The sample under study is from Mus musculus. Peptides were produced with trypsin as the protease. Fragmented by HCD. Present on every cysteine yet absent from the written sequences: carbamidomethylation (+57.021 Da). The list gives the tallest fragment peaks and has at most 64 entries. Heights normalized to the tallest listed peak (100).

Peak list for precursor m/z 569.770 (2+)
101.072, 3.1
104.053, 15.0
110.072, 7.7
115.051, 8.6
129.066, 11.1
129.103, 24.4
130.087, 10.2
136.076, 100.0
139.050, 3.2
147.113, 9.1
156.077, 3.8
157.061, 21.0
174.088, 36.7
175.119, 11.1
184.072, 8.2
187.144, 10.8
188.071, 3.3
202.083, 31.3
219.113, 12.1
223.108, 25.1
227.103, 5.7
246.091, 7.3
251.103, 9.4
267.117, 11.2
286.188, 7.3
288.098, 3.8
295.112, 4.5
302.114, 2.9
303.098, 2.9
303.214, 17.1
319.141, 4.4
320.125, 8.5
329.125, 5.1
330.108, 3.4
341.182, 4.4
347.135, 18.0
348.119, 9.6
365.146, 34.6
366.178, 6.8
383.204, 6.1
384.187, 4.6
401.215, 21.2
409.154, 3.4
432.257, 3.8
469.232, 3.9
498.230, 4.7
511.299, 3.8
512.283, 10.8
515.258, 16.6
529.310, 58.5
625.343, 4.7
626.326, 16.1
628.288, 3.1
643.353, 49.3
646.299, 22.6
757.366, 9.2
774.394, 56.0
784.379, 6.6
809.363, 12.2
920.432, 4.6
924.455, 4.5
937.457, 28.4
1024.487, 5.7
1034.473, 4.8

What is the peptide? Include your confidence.
NSYMNPERK - 99%

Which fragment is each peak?
104.053 = Imm-M; 129.103 = y1-H2O+; 130.087 = y1-NH3+; 136.076 = Imm-Y; 147.113 = y1+; 174.088 = a2+; 184.072 = b2-H2O+; 202.083 = b2+; 223.108 = int(SY-CO); 227.103 = int(PE); 246.091 = int(MN); 251.103 = int(SY); 267.117 = int(YM-CO); 286.188 = y2-NH3+; 295.112 = int(YM); 303.214 = y2+; 347.135 = b3-H2O+; 348.119 = b3-NH3+; 365.146 = b3+; 383.204 = int(PER); 409.154 = int(YMN); 432.257 = y3+; 469.232 = y7++; 511.299 = y4-H2O+; 512.283 = y4-NH3+; 529.310 = y4+; 625.343 = y5-H2O+; 626.326 = y5-NH3+; 643.353 = y5+; 757.366 = y6-NH3+; 774.394 = y6+; 920.432 = y7-NH3+; 937.457 = y7+; 1024.487 = y8+

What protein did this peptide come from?
Neprilysin (Mme, Q61391), residues 738 to 746.

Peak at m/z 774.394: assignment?
The m/z 774.394 peak is y6+, meaning the last 6 residues (MNPERK), charge 1+.

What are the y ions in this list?
y1, y2, y3, y4, y5, y6, y7 and y8.

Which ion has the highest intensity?
Identity of m/z 136.076: Imm-Y - the immonium ion of tyrosine.